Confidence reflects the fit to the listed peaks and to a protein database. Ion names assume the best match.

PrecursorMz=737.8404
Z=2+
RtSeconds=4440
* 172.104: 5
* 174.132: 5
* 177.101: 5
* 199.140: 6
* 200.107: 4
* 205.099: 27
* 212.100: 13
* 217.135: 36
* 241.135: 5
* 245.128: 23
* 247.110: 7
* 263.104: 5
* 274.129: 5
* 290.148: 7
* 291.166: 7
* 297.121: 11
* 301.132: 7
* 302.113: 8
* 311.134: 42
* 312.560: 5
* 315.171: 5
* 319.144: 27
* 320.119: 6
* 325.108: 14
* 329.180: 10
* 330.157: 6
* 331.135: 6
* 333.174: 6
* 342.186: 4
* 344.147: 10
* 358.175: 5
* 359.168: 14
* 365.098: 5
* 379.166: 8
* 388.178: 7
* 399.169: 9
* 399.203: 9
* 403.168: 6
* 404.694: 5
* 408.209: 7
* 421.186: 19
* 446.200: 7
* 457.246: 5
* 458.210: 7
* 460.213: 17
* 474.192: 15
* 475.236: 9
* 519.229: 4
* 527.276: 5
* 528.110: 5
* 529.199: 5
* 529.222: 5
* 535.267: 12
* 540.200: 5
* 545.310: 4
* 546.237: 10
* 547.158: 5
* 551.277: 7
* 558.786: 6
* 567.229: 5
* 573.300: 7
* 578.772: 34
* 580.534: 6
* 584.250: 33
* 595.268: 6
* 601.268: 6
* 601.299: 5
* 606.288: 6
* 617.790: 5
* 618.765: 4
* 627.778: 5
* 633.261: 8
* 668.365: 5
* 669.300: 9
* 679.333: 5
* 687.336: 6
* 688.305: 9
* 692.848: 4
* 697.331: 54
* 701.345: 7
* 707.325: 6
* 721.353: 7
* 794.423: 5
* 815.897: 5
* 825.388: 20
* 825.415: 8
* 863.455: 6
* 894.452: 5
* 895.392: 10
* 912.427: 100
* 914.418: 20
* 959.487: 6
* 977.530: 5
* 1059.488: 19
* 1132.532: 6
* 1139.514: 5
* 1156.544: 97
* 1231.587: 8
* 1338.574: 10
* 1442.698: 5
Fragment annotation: {"290.148": "y(2)", "421.186": "y(3)", "584.250": "y(4)", "697.331": "y(5)", "825.388": "y(6)", "912.427": "y(7)", "1059.488": "y(8)", "1156.544": "y(9)", "578.772": "y(9) 2+", "205.099": "b(2)", "319.144": "b(3)", "403.168": "y(3)-H2O", "567.229": "y(4)-NH3", "679.333": "y(5)-H2O", "404.694": "y(6)-NH3 2+", "895.392": "y(7)-NH3", "1139.514": "y(9)-NH3", "301.132": "b(3)-H2O", "302.113": "b(3)-NH3", "399.169": "b(4)-NH3", "546.237": "b(5)-NH3", "633.261": "b(6)-NH3", "177.101": "a(2)", "217.135": "PF-CO internal", "245.128": "PF internal", "329.180": "SQL internal", "359.168": "NPF internal", "446.200": "NPFS internal", "573.300": "PFSQL internal"}
Hits:
1) FGNPFSQLYMDR (confidence 99%)
Elemental formula: C67H95N17O19S; Error: -3.3 ppm; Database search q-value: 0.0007; Protein: Aldo-keto reductase family 7 member A3 (Akr7a3, P38918); Location: 220-231; Protein's organism: Rattus norvegicus

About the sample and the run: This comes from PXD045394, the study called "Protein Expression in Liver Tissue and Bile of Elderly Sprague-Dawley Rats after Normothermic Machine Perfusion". The origin of the sample is Rattus norvegicus. Recorded for this sample: strain: Sprague-Dawley; material: liver tissue. The proteins were cleaved with trypsin. Acquisition instrument: impact II.